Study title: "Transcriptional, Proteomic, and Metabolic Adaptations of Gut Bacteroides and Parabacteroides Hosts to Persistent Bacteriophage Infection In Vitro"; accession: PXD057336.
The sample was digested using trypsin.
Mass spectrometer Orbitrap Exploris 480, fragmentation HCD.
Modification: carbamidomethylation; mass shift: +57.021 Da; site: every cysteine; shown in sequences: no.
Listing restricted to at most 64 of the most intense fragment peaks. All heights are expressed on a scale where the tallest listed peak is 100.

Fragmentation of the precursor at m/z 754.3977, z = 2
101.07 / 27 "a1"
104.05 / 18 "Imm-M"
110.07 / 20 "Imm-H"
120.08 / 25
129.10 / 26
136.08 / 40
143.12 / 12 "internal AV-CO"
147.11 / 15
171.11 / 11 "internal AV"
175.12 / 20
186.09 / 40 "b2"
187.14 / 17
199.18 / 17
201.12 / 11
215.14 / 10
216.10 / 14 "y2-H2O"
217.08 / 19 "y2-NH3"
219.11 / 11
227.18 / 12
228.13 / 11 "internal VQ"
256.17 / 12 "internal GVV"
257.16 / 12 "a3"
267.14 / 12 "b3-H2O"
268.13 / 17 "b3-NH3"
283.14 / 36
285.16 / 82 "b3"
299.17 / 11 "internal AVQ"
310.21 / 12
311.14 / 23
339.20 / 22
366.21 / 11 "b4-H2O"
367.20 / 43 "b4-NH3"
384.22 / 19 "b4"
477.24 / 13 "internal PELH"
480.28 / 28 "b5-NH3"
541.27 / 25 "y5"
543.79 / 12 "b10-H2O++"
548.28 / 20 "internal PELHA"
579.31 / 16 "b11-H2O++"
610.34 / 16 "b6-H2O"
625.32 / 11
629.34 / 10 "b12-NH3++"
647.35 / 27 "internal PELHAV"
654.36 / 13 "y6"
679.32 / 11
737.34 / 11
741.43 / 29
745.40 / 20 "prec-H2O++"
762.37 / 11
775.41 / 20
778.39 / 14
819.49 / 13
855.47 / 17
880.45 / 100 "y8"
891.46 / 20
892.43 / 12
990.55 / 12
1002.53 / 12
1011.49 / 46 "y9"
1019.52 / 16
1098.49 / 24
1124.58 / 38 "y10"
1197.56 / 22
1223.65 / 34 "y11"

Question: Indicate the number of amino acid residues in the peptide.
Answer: Residues: 14.

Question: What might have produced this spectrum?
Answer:
1) QGVVLMPELHAVQS [99%]

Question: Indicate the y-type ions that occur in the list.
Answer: y5, y6, y8, y9, y10 and y11.

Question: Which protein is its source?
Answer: Phosphoenolpyruvate synthase (DWX27_20690, A0AAQ0LJR5, Bacteroides intestinalis), residues 981 to 994.